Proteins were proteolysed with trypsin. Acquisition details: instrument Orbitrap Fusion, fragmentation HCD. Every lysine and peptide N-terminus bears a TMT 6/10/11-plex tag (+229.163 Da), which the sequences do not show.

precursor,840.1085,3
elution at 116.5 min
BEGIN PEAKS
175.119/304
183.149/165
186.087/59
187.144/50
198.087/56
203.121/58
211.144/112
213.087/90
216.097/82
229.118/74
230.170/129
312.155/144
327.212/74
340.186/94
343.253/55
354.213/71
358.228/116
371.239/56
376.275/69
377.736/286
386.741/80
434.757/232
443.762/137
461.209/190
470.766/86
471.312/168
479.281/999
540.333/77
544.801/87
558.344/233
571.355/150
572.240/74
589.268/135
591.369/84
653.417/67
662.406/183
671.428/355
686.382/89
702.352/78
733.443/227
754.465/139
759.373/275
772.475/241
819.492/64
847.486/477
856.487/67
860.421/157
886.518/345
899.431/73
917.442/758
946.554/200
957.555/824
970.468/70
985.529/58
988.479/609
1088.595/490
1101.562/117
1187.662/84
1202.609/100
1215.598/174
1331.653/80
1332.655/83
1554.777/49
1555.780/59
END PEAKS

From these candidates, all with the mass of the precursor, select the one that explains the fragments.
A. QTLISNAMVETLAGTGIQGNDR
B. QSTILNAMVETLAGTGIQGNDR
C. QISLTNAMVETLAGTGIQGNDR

Selected: C, QISLTNAMVETLAGTGIQGNDR. A count of matched b and y ions gives 17 for A, 17 for B and 20 for C.

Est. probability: 99%
Assigned peaks: 175.119 y1; 186.087 internal NA; 198.087 internal TN-H2O; 216.097 internal TN; 229.118 internal VE; 230.170 intact tag; 358.228 b1; 461.209 y4; 471.312 b2; 540.333 b3-H2O; 558.344 b3; 572.240 y5-NH3; 589.268 y5; 653.417 b4-H2O; 671.428 b4; 702.352 y6; 754.465 b5-H2O; 759.373 y7; 772.475 b5; 860.421 y8; 886.518 b6; 899.431 y9-H2O; 917.442 y9; 957.555 b7; 970.468 y10-H2O; 988.479 y10; 1088.595 b8; 1101.562 y11; 1187.662 b9; 1202.609 y12; 1331.653 y13; 1332.655 y13 13C